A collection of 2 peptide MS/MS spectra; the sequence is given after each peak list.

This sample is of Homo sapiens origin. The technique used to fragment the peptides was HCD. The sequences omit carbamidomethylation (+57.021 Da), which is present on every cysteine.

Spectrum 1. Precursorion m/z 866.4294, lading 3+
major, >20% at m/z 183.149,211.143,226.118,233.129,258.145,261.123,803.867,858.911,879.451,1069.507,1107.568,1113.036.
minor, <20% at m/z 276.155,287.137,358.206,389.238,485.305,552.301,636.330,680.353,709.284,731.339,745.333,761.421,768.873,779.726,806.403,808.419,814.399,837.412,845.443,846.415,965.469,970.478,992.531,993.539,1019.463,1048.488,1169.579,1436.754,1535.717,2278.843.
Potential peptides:
  YPLSGAAKEEDSNKDLAQQYLEK, probability 0.90
Intensity explained: 38%
Fragment ions:
233.129	a2
258.145	y2-18
261.123	b2
276.155	y2
389.238	y3
552.301	y4
680.353	y5
779.726	y21^3+
808.419	y6
879.451	y7
992.531	y8
993.539	y8 isotope
1107.568	y9
1436.754	y12

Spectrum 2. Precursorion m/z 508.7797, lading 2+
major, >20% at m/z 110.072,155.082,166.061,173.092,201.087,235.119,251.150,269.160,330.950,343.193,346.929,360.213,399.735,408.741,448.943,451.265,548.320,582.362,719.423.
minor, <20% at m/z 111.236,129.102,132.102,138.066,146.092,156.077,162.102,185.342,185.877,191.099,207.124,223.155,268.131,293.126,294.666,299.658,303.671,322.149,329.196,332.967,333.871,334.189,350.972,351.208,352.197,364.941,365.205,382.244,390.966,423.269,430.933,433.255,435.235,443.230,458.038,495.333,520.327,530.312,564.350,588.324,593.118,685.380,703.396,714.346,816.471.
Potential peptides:
  AEPHSLLHL, probability 0.99
Intensity explained: 67%
Fragment ions:
110.072	immonium H
132.102	y1
173.092	a2
201.087	b2
207.124	internal PH-28
235.119	internal PH
251.150	y2-18
269.160	y2
322.149	internal PHS
351.208	y6-18^2+
360.213	y6^2+
382.244	y3
399.735	y7-18^2+
408.741	y7^2+
435.235	internal PHSL
443.230	b8^2+
451.265	internal HSLL
495.333	y4
548.320	internal PHSLL
564.350	y5-18
582.362	y5
685.380	internal PHSLLH
719.423	y6
816.471	y7